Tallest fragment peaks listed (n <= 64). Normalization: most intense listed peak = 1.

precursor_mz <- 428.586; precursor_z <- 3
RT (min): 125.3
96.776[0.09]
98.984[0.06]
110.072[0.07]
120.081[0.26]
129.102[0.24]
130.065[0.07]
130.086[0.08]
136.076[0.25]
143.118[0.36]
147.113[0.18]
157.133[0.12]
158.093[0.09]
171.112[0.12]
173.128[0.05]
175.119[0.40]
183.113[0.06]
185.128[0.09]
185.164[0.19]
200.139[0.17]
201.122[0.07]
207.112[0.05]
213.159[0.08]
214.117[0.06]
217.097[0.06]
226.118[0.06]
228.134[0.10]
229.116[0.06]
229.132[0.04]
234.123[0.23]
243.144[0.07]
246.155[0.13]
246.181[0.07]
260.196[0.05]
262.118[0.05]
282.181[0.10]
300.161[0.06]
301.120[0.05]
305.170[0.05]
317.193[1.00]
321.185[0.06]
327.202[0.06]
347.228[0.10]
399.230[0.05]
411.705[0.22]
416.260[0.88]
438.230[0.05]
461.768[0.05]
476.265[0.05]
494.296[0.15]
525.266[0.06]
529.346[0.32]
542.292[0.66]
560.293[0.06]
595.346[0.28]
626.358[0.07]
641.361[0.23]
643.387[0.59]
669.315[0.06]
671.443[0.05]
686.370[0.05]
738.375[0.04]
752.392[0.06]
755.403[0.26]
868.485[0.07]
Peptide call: NKADLVNLVAAR
Probability correct: 0.98
Competing matches: none found
Mods: none | Explained intensity: 64%
Peak annotations: 175.119 y1 | 246.155 y2 | 317.193 y3 | 416.260 y4 | 529.346 y5 | 643.387 y6 | 243.144 b2 | 542.292 b5 | 641.361 b6 | 321.185 b6^2 | 755.403 b7 | 868.485 b8 | 158.093 y1-NH3 | 229.132 y2-NH3 | 399.230 y4-NH3 | 626.358 y6-NH3 | 226.118 b2-NH3 | 525.266 b5-NH3 | 738.375 b7-NH3 | 143.118 int VA-CO | 171.112 int VA | 185.164 int LV-CO | 200.139 int KA | 201.122 int DL-CO | 213.159 int LV | 214.117 int VN | 228.134 int NL | 229.116 int DL | 327.202 int LVN

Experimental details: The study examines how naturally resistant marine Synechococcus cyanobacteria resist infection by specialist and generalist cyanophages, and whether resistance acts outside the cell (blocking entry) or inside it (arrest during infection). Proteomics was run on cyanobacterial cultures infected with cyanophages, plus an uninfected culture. Sample details: organism: Synechococcus; treatment: cyanophage infection. Protease used: trypsin. Instrument = Q Exactive; fragmentation = HCD.